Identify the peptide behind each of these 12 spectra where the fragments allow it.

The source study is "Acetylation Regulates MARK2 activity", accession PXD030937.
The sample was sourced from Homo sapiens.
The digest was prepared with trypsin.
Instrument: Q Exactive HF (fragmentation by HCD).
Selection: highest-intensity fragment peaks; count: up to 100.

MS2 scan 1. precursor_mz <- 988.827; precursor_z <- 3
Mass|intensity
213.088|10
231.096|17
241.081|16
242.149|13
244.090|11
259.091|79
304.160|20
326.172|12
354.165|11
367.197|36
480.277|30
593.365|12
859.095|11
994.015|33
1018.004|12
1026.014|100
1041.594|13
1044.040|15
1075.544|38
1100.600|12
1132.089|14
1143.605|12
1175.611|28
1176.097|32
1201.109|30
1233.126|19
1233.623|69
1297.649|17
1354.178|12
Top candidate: EEIQDSLVGQRYNEVM[+31.9898]ATYLLLGYK
ID confidence: low
Ions assigned:
y17(2+): 1026.014
b2: 259.091
y18(2+): 1075.544
y3: 367.197
y4: 480.277
y20(2+): 1175.611
y21(2+): 1233.126
a2: 231.096
b2-18: 241.081
y19(2+): 1132.089
internal IQ: 242.149
y9: 1041.594
y5: 593.365
b3-18: 354.165
internal QD: 244.090

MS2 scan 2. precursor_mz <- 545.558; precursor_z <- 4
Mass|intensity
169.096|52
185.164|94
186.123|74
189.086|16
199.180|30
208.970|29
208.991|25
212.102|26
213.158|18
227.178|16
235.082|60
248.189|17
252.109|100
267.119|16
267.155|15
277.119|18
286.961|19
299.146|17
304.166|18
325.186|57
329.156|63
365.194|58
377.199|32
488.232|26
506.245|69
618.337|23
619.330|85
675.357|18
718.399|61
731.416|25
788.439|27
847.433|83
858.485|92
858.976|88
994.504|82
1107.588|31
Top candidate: VLNHPNIVK[+57.0215]LFEVIETEK
ID confidence: moderate
Ions assigned:
internal NH: 252.109
a2: 185.164
y14(2+): 858.485
y5: 619.330
y7: 847.433
y8: 994.504
y4: 506.245
y6: 718.399
internal LNH: 365.194
internal PNI: 325.186
y3: 377.199
y9: 1107.588
b7: 788.439
y4-18: 488.232
internal PN: 212.102
b12(2+): 731.416
y15(3+): 618.337
internal FE: 277.119
b6: 675.357
b2: 213.158

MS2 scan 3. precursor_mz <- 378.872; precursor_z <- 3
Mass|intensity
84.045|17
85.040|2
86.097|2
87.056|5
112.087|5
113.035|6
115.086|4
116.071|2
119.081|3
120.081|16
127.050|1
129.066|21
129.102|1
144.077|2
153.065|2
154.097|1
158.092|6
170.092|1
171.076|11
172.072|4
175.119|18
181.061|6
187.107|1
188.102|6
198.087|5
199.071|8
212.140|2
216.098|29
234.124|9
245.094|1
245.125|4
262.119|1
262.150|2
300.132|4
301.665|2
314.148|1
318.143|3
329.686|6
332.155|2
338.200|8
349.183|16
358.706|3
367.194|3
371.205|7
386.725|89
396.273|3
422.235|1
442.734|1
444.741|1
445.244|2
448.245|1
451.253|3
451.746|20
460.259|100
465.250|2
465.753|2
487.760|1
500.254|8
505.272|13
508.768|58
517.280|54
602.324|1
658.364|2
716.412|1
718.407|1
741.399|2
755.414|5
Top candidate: TNFPR[+14.0157]GVSSR
ID confidence: high
Ions assigned:
y8(2+): 460.259
y7(2+): 386.725
y9-17(2+): 508.768
y9(2+): 517.280
b2: 216.098
y8-17(2+): 451.746
y1: 175.119
y3: 349.183
imm. F: 120.081
y5: 505.272
internal NF-28: 234.124
y6(2+): 338.200
b2-17: 199.071
y1-17: 158.092
y6-17(2+): 329.686
a2: 188.102
imm. N: 87.056
b2-18: 198.087
imm. R-17: 112.087
y7-17: 755.414
y2-17: 245.125
y8-18(2+): 451.253
y6-17: 658.364
y2: 262.150
y3-17: 332.155
internal NF: 262.119
internal VS: 187.107

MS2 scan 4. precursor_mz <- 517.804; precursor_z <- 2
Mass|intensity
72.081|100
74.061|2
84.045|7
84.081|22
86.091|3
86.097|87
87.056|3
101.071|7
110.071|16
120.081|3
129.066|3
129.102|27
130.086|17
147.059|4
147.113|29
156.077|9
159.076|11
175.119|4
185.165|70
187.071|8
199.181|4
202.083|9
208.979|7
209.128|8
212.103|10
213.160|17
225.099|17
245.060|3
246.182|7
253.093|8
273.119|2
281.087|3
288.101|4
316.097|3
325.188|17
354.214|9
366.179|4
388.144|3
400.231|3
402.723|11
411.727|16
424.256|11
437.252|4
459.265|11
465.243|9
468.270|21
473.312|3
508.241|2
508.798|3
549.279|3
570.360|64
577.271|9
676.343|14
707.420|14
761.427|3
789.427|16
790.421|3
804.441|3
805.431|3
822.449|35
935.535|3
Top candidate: VLN[+0.9840]HPNIVK
ID confidence: very high
Ions assigned:
imm. V: 72.081
imm. L/I: 86.097
a2: 185.165
y5: 570.360
y7: 822.449
y1: 147.113
y1-18: 129.102
imm. K-17: 84.081
y8(2+): 468.270
internal PNI: 325.188
y1-17: 130.086
internal N[+0.9840]H-28: 225.099
b2: 213.160
y7(2+): 411.727
b7: 789.427
imm. H: 110.071
b6: 676.343
y6: 707.420
internal PNIV: 424.256
internal PN: 212.103
y6(2+): 354.214
b4: 465.243
internal N[+0.9840]H: 253.093
y2: 246.182
a4: 437.252
internal LN[+0.9840]H: 366.179
y8: 935.535
imm. N: 87.056
parent-18(2+): 508.798
y4: 473.312
a7: 761.427

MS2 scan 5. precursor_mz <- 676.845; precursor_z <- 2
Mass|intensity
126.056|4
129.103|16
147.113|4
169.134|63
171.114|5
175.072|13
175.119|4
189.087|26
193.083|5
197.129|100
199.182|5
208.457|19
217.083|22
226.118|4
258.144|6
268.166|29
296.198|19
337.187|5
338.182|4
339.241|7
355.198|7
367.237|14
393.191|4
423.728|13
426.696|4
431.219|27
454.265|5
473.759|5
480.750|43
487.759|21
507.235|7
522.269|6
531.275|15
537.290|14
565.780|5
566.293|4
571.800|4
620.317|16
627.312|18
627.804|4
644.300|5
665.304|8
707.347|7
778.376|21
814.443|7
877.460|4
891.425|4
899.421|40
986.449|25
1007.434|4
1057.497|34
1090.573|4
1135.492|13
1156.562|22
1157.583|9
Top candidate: VPVASPSAHNISSS
ID confidence: very high
Ions assigned:
b2: 197.129
a2: 169.134
b10(2+): 480.750
y9: 899.421
y11: 1057.497
internal PVA: 268.166
y10: 986.449
y12: 1156.562
b3: 296.198
y13(2+): 627.312
internal PSAHNI: 620.317
b4: 367.237
b11(2+): 537.290
y2-18: 175.072
b9(2+): 423.728
internal PVAS: 355.198
y5: 507.235
a4: 339.241
internal VAS: 258.144
y6: 644.300
b5: 454.265
y2: 193.083
internal VA: 171.114
y4: 393.191
b12-18(2+): 571.800

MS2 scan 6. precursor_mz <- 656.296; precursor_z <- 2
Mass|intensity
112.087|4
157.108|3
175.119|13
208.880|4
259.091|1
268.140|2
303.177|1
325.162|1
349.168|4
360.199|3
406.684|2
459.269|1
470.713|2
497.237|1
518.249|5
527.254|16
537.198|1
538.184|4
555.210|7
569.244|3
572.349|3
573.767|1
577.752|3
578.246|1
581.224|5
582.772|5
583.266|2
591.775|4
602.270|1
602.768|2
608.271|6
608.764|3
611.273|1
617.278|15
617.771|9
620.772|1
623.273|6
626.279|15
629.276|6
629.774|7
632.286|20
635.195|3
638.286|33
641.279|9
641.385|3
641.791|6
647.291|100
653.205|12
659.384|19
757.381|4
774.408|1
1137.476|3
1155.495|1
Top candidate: no confident match

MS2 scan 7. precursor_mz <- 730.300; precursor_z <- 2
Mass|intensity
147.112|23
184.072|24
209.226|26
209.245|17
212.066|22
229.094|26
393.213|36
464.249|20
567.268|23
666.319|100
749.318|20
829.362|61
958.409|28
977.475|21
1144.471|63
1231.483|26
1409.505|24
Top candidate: NNSGEEFDC[+57.0215]AFR[+14.0157]
ID confidence: very low
Other contenders: NNSGEEFD[+14.0157]C[+57.0215]AFR [very low]
Ions assigned for the leading candidate:
y9: 1144.471
y6: 829.362
y7: 958.409
b2: 229.094
y10: 1231.483
y4: 567.268
b2-17: 212.066

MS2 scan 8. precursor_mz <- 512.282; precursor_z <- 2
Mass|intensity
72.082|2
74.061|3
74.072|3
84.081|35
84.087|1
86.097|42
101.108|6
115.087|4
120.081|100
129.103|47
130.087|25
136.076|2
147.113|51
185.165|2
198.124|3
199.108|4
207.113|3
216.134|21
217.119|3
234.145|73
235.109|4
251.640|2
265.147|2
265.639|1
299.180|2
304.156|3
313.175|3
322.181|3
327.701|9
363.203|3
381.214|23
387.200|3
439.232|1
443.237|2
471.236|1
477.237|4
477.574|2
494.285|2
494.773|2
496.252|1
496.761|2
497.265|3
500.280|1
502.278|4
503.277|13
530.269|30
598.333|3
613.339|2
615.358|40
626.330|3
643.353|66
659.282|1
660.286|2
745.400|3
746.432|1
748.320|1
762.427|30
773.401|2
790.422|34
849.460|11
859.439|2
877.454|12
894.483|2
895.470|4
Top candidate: R[+14.0157]GASGSIFSK
ID confidence: moderate
Ions assigned:
imm. F: 120.081
y2: 234.145
b7: 643.353
y1: 147.113
y1-18: 129.103
imm. L/I: 86.097
a7: 615.358
imm. K-17: 84.081
b8: 790.422
b6: 530.269
a8: 762.427
y1-17: 130.087
y3: 381.214
y2-18: 216.134
parent-18(2+): 503.277
b9: 877.454
a9: 849.460
imm. K: 101.108
internal FS: 235.109
y3-18: 363.203
b8-17(2+): 387.200
internal FS-28: 207.113
b7-17: 626.330
y2-17: 217.119
b7(2+): 322.181
b7-18(2+): 313.175
b9-18: 859.439
b5: 443.237
b3: 299.180
b8-17: 773.401
b9(2+): 439.232
b6(2+): 265.639

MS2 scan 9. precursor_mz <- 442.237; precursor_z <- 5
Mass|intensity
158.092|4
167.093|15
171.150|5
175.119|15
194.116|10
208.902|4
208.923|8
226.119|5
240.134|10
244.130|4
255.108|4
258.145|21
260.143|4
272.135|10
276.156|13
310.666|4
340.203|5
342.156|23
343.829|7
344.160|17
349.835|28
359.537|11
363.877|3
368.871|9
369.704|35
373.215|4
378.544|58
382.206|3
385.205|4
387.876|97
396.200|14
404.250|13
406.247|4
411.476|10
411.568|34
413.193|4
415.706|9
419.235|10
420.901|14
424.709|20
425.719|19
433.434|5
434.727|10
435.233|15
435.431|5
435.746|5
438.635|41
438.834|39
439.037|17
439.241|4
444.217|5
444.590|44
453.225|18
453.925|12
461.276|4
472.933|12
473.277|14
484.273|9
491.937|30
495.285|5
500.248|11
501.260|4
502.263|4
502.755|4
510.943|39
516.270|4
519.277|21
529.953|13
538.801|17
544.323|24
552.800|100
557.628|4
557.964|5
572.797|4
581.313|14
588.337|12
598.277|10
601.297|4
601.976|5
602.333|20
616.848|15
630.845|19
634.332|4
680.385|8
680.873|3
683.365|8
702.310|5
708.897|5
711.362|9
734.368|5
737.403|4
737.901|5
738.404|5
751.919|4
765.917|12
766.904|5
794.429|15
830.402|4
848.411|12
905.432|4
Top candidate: no reliable match

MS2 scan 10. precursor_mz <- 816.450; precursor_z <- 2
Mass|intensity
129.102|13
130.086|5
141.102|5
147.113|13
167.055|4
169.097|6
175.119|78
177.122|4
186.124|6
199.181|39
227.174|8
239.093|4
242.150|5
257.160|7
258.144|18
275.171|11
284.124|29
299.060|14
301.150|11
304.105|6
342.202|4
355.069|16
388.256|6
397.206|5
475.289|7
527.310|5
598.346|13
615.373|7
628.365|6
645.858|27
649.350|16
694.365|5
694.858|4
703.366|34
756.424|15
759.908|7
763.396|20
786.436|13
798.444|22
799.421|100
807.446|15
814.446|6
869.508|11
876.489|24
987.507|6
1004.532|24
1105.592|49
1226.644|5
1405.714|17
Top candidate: IIDK[+57.0215]TQLNSSSLQK
ID confidence: moderate
Ions assigned:
y10: 1105.592
a2: 199.181
y12(2+): 703.366
y11(2+): 645.858
y9: 1004.532
y8: 876.489
y7: 763.396
y2-17: 258.144
y12: 1405.714
y6: 649.350
b6: 756.424
parent-18(2+): 807.446
y1: 147.113
y1-18: 129.102
internal DK[+57.0215]: 301.150
y2: 275.171
b7: 869.508
b2: 227.174
y4: 475.289
y13(2+): 759.908
y2-18: 257.160
y3: 388.256
y9-17: 987.507
b5: 628.365
internal QL: 242.150
b4: 527.310
b11-18: 1226.644
y1-17: 130.086
y12-18(2+): 694.365
y12-17(2+): 694.858
b3: 342.202

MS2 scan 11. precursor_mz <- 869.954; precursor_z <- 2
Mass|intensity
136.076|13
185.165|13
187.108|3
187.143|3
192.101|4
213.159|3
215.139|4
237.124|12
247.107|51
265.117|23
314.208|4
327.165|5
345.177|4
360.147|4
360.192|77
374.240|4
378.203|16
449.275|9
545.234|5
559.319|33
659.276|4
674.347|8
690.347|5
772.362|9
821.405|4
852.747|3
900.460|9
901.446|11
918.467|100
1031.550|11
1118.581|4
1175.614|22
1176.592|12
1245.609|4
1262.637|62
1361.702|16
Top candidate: YTLVSGSLPFDGQNLK
ID confidence: very high
Ions assigned:
y8: 918.467
b3-18: 360.192
y12: 1262.637
b2-18: 247.107
y5: 559.319
b2: 265.117
y11: 1175.614
y13: 1361.702
b3: 378.203
internal LV-28: 185.165
imm. Y: 136.076
a2: 237.124
y9: 1031.550
y8-17: 901.446
y8-18: 900.460
y6: 674.347
b7-18: 690.347
internal PFDGQ: 545.234
y3: 374.240
internal TLV: 314.208
y10: 1118.581
y7: 821.405
internal PFDGQN: 659.276
internal TL: 215.139
internal SGSL: 345.177
y12-17: 1245.609
internal LV: 213.159
internal TL-28: 187.143
internal VS: 187.108

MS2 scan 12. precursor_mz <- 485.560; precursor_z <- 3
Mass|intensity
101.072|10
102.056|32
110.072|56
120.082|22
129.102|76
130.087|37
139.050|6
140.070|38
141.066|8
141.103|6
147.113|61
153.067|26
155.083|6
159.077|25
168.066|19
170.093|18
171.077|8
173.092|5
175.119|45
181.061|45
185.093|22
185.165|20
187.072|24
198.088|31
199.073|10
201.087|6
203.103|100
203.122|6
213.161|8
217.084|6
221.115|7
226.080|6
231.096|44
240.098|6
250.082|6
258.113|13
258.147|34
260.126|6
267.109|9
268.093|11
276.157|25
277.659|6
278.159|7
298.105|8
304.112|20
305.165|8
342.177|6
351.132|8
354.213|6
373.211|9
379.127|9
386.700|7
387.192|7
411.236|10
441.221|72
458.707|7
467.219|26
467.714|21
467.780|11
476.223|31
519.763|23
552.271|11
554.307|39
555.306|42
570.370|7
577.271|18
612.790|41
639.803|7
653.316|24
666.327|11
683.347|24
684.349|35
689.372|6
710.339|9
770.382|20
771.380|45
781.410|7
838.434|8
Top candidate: TEADAEK[+57.0215]TFEEK
ID confidence: low
Other contenders: TEADAE[+57.0215]KTFEEK [very low]
Ions assigned for the leading candidate:
y3(2+): 203.103
y1-18: 129.102
y1: 147.113
b2: 231.096
y10(2+): 612.790
y1-17: 130.087
y2-18: 258.147
imm. E: 102.056
y2: 276.157
y5: 653.316
y8(2+): 519.763
imm. F: 120.082
y9(2+): 577.271
y4: 552.271
y6: 838.434
y3-18: 387.192